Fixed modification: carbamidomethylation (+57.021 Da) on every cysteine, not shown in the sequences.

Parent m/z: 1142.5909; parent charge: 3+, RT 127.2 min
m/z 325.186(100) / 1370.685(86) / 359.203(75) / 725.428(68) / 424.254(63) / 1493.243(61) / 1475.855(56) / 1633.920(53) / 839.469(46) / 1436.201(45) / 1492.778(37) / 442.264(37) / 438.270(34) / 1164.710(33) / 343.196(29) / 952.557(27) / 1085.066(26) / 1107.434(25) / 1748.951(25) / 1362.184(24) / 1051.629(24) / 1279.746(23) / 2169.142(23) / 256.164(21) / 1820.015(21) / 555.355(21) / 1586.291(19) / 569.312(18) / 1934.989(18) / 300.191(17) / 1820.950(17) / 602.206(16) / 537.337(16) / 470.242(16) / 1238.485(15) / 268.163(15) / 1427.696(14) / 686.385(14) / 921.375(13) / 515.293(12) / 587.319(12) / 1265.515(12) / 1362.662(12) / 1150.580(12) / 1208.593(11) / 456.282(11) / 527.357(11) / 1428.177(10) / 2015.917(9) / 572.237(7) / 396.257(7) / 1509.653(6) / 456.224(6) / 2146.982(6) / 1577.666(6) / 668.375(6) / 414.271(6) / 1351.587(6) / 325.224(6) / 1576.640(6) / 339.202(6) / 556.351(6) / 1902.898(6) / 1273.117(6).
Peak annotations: b4-H2O at 325.186, y26 2+ at 1370.685, y3 at 359.203, y7 at 725.428, b5-H2O at 424.254, y14 at 1475.855, y16 at 1633.920, y8 at 839.469, y27 2+ at 1436.201, b5 at 442.264, internal LNPL at 438.270, y11 at 1164.710, b4 at 343.196, y9 at 952.557, y21 2+ at 1085.066, y17 at 1748.951, y26-NH3 2+ at 1362.184, y10 at 1051.629, y12 at 1279.746, y21 at 2169.142, b3 at 256.164, y18 at 1820.015, b6 at 555.355, y19 at 1934.989, internal SVI at 300.191, b6-H2O at 537.337, internal PLG at 268.163, y27-NH3 2+ at 1427.696, b7 at 686.385, y5 at 515.293, y22 2+ at 1150.580, a6 at 527.357, internal PVEDM at 572.237, b21 at 2146.982, b7-H2O at 668.375, a5 at 414.271
Best match: GVVSVIMPVEDMPHDAN(+0.98)GTPVDIVLNPLGVPSR, 98%
Formula: C150H245N39O48S2 | Mass error: +4.0 ppm | Explained intensity: 74% | Backbone bonds with an ion: 20 of 32 | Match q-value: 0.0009 | Precursor neutral mass: 3424.751 Da | Order not shown by the fragments: G1-V3, P8-D11, P13-H14, G18-T19, P20-V21, P27-L28, G29-V30, P31-R33

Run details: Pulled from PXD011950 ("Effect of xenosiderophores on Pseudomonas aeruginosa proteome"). Taxon: Pseudomonas aeruginosa PAO1. Recorded for this sample: strain: PAO1; material: cell lysate; medium: iron-starvation medium. Peptides were generated by digestion with trypsin. The data come from Q Exactive.